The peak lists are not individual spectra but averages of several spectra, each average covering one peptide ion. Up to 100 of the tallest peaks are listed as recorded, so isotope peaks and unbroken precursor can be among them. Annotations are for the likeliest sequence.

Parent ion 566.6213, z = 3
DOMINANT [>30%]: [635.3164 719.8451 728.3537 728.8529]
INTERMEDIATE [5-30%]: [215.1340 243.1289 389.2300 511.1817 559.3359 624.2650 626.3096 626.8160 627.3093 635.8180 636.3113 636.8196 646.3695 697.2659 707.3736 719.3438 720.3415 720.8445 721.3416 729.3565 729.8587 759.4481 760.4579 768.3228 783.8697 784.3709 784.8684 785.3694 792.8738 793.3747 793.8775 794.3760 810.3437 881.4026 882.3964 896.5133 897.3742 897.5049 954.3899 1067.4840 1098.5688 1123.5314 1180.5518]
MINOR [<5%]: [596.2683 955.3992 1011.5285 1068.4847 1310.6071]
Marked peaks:
  389.2300 y3+ +IEK
  559.3359 y5+ +GI
  646.3695 y6+ +S
  759.4481 y7+ +L
  896.5133 y8+ +H
  1011.5285 y9+ +D
  1098.5688 y10+ +S
  635.3164 y12++ +GN
  728.3537 y13++ +W
  792.8738 y14++ +E
  243.1289 b2+ +LE
  626.3096 y12-H2O++
  719.3438 y13-H2O++
  719.8451 y13-NH3++
  783.8697 y14-H2O++
  784.3709 y14-NH3++
  215.1340 a2+
  626.8160 y12-H2O++ M+1
  627.3093 y12-H2O++ M+2
  635.8180 y12++ M+1
  636.3113 y12++ M+2
  636.8196 y12++ M+3
  720.3415 y13-NH3++ M+1
  720.8445 y13-NH3++ M+2
  721.3416 y13-NH3++ M+3
  728.8529 y13++ M+1
  729.3565 y13++ M+2
  729.8587 y13++ M+3
  760.4579 y7+ M+1
  784.8684 y14-NH3++ M+1
  785.3694 y14-NH3++ M+2
  793.3747 y14++ M+1
  793.8775 y14++ M+2
  794.3760 y14++ M+3
  897.5049 y8+ M+1
Likeliest peptide: LEWGNSDHLSGIIEK
Match probability: 0.99
Modified residues: none | Theoretical neutral mass: 1696.8420 Da | Order not shown by the fragments: G4-N5, G11-I12, I13-K15

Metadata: Sample organism: Zea mays. Fragment ions were generated by CID.